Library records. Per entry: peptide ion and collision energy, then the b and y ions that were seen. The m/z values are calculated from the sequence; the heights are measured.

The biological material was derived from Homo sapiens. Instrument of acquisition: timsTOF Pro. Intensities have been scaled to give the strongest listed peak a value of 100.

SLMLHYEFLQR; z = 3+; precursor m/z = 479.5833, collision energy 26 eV
416.262:55 (y3)
496.751:100 (y7++)
563.330:48 (y4)
618.813:63 (y9++)
692.373:33 (y5)
855.436:36 (y6)
992.495:45 (y7)
1105.579:41 (y8)

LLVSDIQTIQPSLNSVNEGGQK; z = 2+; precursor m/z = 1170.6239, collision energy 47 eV
518.257:54 (y5)
528.303:100 (b5)
641.387:59 (b6)
769.445:37 (b7)
818.400:32 (y8)
870.493:70 (b8)
932.443:48 (y9)
983.577:43 (b9)
1111.636:41 (b10)
1229.612:72 (y12)
1357.671:12 (y13)

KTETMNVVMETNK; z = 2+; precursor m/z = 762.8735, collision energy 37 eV
230.150:52 (b2)
622.286:91 (y5)
705.324:70 (b6)
721.355:11 (y6)
804.392:64 (b7)
820.423:60 (y7)
903.460:52 (b8)
934.466:99 (y8)
1034.501:76 (b9)
1065.507:100 (y9)
1163.543:49 (b10)

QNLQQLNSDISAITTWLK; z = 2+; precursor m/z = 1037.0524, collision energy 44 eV
446.276:57 (y3)
484.251:64 (b4)
547.324:53 (y4)
612.310:100 (b5)
648.372:54 (y5)
725.394:72 (b6)
761.456:58 (y6)
839.437:87 (b7)
919.525:49 (y8)
926.469:36 (b8)
1032.609:8 (y9)
1147.636:27 (y10)
1348.711:47 (y12)
1461.795:26 (y13)

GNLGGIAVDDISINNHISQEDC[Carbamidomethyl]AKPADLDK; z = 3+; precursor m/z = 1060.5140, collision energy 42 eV
285.156:52 (b3)
375.224:34 (y3)
512.283:100 (b6)
583.320:46 (b7)
658.341:34 (y6)
682.388:35 (b8)
795.897:47 (b16++)
1082.019:55 (b21++)
1132.530:41 (y10)
1249.577:55 (y22++)
1299.111:51 (y23++)
1334.630:49 (y24++)
1391.172:31 (y25++)
1419.682:7 (y26++)

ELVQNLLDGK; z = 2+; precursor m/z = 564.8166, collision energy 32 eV
243.134:62 (b2)
319.161:100 (y3)
432.245:25 (y4)
545.329:26 (y5)
584.304:44 (b5)
659.372:46 (y6)
787.431:51 (y7)
886.499:63 (y8)
999.583:31 (y9)

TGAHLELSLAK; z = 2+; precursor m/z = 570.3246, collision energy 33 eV
218.150:15 (y2)
331.234:13 (y3)
367.172:28 (b4)
418.266:13 (y4)
480.257:43 (b5)
531.350:21 (y5)
609.299:100 (b6)
660.393:58 (y6)
722.383:41 (b7)
773.477:64 (y7)
809.415:83 (b8)
910.536:36 (y8)
922.499:12 (b9)
981.573:13 (y9)
993.536:15 (b10)
1038.594:11 (y10)

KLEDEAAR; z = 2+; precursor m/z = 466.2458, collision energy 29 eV
246.156:55 (y2)
371.229:37 (b3)
446.236:39 (y4)
486.256:9 (b4)
561.263:38 (y5)
690.305:100 (y6)
757.373:41 (b7)
803.389:28 (y7)

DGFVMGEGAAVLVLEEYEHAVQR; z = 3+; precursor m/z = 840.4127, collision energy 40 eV
320.124:100 (b3)
736.297:76 (b7)
739.385:59 (y6)
902.448:79 (y7)
1051.023:92 (y19++)
1160.533:72 (y9)

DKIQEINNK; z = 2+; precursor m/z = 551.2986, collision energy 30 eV
244.129:50 (b2)
357.213:37 (b3)
375.199:45 (y3)
488.283:40 (y4)
614.314:25 (b5)
617.325:100 (y5)
745.384:55 (y6)
841.441:22 (b7)
858.468:34 (y7)

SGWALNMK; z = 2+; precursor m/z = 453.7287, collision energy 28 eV
331.140:53 (b3)
392.196:52 (y3)
402.177:50 (b4)
505.280:91 (y4)
515.261:100 (b5)
576.317:61 (y5)
762.397:53 (y6)
819.418:84 (y7)

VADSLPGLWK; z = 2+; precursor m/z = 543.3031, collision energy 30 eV
446.276:57 (y3)
600.350:100 (y5)
800.466:62 (y7)
915.493:75 (y8)
986.531:27 (y9)